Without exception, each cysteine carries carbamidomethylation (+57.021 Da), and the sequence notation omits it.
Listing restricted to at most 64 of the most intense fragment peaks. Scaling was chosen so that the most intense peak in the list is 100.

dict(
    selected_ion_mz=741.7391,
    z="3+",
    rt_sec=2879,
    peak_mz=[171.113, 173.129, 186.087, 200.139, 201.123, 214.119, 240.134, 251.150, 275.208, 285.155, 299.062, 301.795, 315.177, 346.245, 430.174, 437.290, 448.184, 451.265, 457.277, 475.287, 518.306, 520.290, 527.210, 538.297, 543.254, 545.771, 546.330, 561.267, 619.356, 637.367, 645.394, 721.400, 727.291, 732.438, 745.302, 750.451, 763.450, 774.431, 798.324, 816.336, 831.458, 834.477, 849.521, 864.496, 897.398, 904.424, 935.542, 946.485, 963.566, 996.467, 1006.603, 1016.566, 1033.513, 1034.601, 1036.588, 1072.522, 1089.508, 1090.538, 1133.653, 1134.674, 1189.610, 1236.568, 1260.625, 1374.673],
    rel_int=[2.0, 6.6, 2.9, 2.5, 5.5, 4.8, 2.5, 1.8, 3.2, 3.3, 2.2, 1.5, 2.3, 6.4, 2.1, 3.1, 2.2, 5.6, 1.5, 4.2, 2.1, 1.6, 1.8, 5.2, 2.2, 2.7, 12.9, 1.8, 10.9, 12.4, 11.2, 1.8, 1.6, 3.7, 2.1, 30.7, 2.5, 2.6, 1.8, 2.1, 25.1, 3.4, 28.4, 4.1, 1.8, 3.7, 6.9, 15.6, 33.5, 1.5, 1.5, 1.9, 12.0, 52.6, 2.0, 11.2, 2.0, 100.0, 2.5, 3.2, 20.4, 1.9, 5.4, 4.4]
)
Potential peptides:
1. SILHSVLVNAVGSDGEVAEAKK (confidence 99%)
Modifications: none
Precursor mass error: +2.2 ppm
Intensity explained: 86%
Bond coverage: 18 of 21
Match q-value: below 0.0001
From protein: Coatomer subunit alpha (SMACR_03535, A0A8S8ZZB5)
Location: 1029-1050
Species: Sordaria macrospora
Measured neutral mass: 2222.195 Da
Fragment ions:
171.113	int(AV)
173.129	a2
186.087	int(NA)
200.139	int(AK)
201.123	b2
214.119	int(VN)
251.150	int(LH)
275.208	y2
285.155	int(VNA)
346.245	y3
451.265	b4
457.277	y4-H2O
475.287	y4
520.290	b5-H2O
538.297	b5
545.771	y11^2
546.330	y5
619.356	b6-H2O
637.367	b6
645.394	y6
732.438	b7-H2O
750.451	b7
774.431	y7
831.458	y8
849.521	b8
946.485	y9
963.566	b9
1006.603	a10
1033.513	y10
1034.601	b10
1072.522	y11-H2O
1090.538	y11
1133.653	b11
1189.610	y12
1374.673	y14

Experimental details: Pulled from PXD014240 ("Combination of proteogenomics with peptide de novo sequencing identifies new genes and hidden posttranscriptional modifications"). Origin (species): Sordaria macrospora. The proteins underwent trypsin digestion.